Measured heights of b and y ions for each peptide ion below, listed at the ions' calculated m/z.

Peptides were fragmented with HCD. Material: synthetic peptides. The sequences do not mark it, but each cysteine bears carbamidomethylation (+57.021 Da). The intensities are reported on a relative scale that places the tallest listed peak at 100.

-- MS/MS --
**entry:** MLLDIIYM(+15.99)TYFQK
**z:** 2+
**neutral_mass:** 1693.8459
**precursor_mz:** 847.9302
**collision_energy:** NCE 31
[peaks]
147.113 9.0 [y1]
245.132 100.0 [b2]
275.171 9.0 [y2]
358.216 19.0 [b3]
422.240 29.0 [y3]
473.243 73.0 [b4]
585.303 17.0 [y4]
586.327 27.0 [b5]
669.326 2.0 [y10(2+)]
686.351 22.0 [y5]
699.411 5.0 [b6]
833.386 23.0 [y6]
862.474 1.0 [b7]
996.450 67.0 [y7]
1109.534 57.0 [y8]
1110.557 26.0 [b9]
1222.618 17.0 [y9]
1273.621 18.0 [b10]
1337.645 28.0 [y10]
1450.729 21.0 [y11]
1563.813 1.0 [y12]

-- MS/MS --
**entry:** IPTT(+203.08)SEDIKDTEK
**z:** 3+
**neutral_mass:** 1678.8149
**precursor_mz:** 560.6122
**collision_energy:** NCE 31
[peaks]
147.113 24.1 [y1]
211.144 44.8 [b2]
276.155 9.2 [y2]
312.192 13.8 [b3]
367.208 6.9 [y6(2+)]
377.203 35.6 [y3]
492.230 40.2 [y4]
532.759 13.8 [y9(2+)]
620.325 35.6 [y5]
684.822 11.5 [y10(2+)]
733.409 100.0 [y6]
735.346 14.9 [y11(2+)]
783.873 18.4 [y12(2+)]
848.436 24.1 [y7]
977.479 19.5 [y8]
1064.511 54.0 [y9]

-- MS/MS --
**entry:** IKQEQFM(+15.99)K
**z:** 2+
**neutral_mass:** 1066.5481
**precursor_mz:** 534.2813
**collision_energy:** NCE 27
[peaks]
147.113 10.0 [y1]
242.186 36.0 [b2]
294.148 8.0 [y2]
370.245 14.0 [b3]
413.692 2.0 [y6(2+)]
441.217 10.0 [y3]
477.739 90.0 [y7(2+)]
499.287 5.0 [b4]
569.275 9.0 [y4]
627.346 3.0 [b5]
698.318 22.0 [y5]
774.414 3.0 [b6]
826.376 100.0 [y6]
921.450 9.0 [b7]
954.471 5.0 [y7]

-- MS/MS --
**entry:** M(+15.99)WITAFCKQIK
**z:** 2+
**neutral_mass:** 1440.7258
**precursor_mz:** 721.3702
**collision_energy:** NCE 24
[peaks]
334.122 60.0 [b2]
447.206 60.0 [b3]
823.449 40.0 [y6]
894.487 20.0 [y7]
995.534 100.0 [y8]
1108.618 60.0 [y9]

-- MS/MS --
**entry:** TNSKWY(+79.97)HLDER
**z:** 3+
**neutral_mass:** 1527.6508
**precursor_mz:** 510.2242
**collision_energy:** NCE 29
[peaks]
175.119 13.0 [y1]
216.098 32.0 [b2]
303.130 5.0 [b3]
304.162 85.0 [y2]
335.169 11.0 [y5(2+)]
419.188 28.0 [y3]
456.684 12.0 [y6(2+)]
499.200 24.0 [b7(2+)]
532.273 37.0 [y4]
549.724 44.0 [y7(2+)]
555.742 2.0 [b8(2+)]
613.255 24.0 [b9(2+)]
613.771 41.0 [y8(2+)]
617.304 6.0 [b5]
657.287 100.0 [y9(2+)]
669.331 21.0 [y5]
677.777 2.0 [b10(2+)]
714.309 23.0 [y10(2+)]
860.334 5.0 [b6]
912.361 15.0 [y6]
997.393 2.0 [b7]
1098.440 17.0 [y7]

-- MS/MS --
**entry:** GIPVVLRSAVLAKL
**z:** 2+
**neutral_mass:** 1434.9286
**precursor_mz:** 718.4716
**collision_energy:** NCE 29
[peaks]
171.113 5.0 [b2]
260.197 27.5 [y2]
268.166 2.5 [b3]
331.234 12.5 [y3]
411.763 5.0 [b8(2+)]
444.318 7.5 [y4]
496.816 2.5 [b10(2+)]
633.419 100.0 [y12(2+)]
822.520 7.5 [b8]
893.557 2.5 [b9]
970.641 5.0 [y9]
992.625 12.5 [b10]
1069.709 5.0 [y10]
1105.709 17.5 [b11]
1176.746 32.5 [b12]
1265.830 10.0 [y12]